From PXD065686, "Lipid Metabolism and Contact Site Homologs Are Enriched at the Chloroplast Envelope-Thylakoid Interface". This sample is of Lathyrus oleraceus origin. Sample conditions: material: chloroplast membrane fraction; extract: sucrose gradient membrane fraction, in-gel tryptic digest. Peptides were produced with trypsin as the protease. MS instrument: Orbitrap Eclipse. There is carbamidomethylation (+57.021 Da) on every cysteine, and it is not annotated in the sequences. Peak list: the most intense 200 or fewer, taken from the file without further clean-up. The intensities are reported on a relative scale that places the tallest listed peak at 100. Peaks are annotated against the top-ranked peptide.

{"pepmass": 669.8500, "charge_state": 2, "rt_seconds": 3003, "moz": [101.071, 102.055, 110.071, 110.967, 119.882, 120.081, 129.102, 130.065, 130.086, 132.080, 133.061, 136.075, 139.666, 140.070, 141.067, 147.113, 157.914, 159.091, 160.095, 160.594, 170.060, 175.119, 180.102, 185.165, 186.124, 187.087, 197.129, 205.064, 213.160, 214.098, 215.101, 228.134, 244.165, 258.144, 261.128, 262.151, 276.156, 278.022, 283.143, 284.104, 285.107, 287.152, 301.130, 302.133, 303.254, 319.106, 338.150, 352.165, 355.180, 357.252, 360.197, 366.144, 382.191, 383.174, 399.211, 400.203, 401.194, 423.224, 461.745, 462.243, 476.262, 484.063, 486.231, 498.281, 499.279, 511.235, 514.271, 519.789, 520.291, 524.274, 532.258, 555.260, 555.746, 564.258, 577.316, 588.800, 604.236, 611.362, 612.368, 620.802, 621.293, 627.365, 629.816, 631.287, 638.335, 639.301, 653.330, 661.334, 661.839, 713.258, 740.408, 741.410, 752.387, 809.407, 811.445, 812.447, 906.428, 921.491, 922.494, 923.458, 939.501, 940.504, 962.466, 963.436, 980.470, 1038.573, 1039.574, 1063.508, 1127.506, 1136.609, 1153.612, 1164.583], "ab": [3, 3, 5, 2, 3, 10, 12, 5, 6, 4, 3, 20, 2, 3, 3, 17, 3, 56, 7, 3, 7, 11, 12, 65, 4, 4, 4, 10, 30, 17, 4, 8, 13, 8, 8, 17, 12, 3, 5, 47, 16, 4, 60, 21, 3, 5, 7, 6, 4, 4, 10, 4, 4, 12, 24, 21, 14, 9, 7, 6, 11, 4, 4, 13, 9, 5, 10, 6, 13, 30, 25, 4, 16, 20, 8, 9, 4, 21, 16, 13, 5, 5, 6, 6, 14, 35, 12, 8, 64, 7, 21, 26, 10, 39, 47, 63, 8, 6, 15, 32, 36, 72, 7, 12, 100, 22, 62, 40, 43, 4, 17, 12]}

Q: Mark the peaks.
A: 101.071 -> immonium Q, 102.055 -> immonium E, 110.071 -> immonium H, 159.091 -> immonium W, 160.095 -> immonium W iso1, 175.119 -> y1, 262.151 -> y2, 284.104 -> b2-NH3, 285.107 -> b2-NH3 iso1, 301.130 -> b2, 302.133 -> b2 iso1, 382.191 -> b3-H2O, 383.174 -> b3-NH3, 399.211 -> y3, 400.203 -> b3, 461.745 -> y8-NH3++, 462.243 -> y8-NH3++ iso1, 498.281 -> y4, 511.235 -> b4-NH3, 519.789 -> y9++, 611.362 -> y5, 612.368 -> y5 iso1, 661.334 -> precursor-NH3++, 740.408 -> y6, 811.445 -> y7, 921.491 -> y8-H2O, 923.458 -> b8-NH3, 939.501 -> y8, 1038.573 -> y9, 1164.583 -> b10

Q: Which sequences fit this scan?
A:
#1 WNVQAELVHSR (0.99)

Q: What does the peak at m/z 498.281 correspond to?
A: m/z 498.281, ion y4, the last 4 residues (VHSR), charge 1+.

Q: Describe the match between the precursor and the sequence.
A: A theoretical m/z of 669.8493 puts the error at +1.1 ppm.